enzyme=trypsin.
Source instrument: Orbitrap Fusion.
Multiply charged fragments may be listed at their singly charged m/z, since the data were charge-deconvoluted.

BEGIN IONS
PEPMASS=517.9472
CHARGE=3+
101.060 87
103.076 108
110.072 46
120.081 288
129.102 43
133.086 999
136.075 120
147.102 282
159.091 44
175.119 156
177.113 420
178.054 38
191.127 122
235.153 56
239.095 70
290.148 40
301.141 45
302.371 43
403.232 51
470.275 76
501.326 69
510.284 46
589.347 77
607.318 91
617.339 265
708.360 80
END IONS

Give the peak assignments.
* 175.12 = y1 +R
* 290.15 = y2 +D
* 403.23 = y3 +L
* 607.32 = y5 +GF
* 708.36 = y6 +T
* 470.28 = b4
* 617.34 = b5 +F
* 589.35 = a5
* 120.08 = imm. F

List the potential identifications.
DRVVFINTGFLDR (99%)

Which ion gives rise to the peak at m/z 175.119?
The peak at m/z 175.119 comes from y1, that is, the last residue (R), charge 1+.

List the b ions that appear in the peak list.
b4 and b5.

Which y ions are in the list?
y1, y2, y3, y5 and y6.

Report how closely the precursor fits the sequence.
The error is -0.5 ppm, given a calculated m/z of 517.9475.